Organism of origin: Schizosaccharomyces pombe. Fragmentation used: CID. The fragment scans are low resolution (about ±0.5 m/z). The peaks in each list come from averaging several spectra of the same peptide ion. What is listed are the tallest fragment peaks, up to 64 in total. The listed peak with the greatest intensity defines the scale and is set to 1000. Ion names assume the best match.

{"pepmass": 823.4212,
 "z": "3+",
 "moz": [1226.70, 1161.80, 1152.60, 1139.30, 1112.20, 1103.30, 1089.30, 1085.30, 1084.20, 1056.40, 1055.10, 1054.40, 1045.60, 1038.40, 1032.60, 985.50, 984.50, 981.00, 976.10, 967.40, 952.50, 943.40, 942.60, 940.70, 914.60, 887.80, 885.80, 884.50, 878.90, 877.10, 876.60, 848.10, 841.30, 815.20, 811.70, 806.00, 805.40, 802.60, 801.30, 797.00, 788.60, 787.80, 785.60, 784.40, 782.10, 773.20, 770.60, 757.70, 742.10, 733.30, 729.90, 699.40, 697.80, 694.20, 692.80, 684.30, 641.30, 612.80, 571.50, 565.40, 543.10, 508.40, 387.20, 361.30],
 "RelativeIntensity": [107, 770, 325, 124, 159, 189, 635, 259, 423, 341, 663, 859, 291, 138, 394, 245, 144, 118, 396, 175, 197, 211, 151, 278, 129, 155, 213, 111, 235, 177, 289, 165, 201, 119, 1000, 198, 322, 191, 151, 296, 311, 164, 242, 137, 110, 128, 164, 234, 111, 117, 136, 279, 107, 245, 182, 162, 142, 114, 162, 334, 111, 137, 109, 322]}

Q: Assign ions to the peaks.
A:
361.30  y3
508.40  y4
565.40  y5
694.20  y6
841.30  y7
942.60  y8
1056.40  y9
1226.70  y11
692.80  y13(2+)
885.80  y18(2+)
387.20  b3
699.40  b6
914.60  b9
985.50  b10
952.50  b19(2+)
981.00  b20(2+)
1054.40  b21(2+)
1112.20  b22(2+)
1161.80  b23(2+)
1038.40  y9-H2O
967.40  b10-H2O
805.40  b17-H2O(2+)
571.50  b12(2+) or b5
1152.60  b23-H2O(2+) or y10-NH3

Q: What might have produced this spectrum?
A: LC[+57.0215]LLAQGGTAVGTGLNTFEGFDVK
Est. probability: 99%

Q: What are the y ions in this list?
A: y3, y4, y5, y6, y7, y8, y9, y11, y13 and y18.

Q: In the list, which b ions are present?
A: b3, b6, b9, b10, b19, b20, b21, b22 and b23.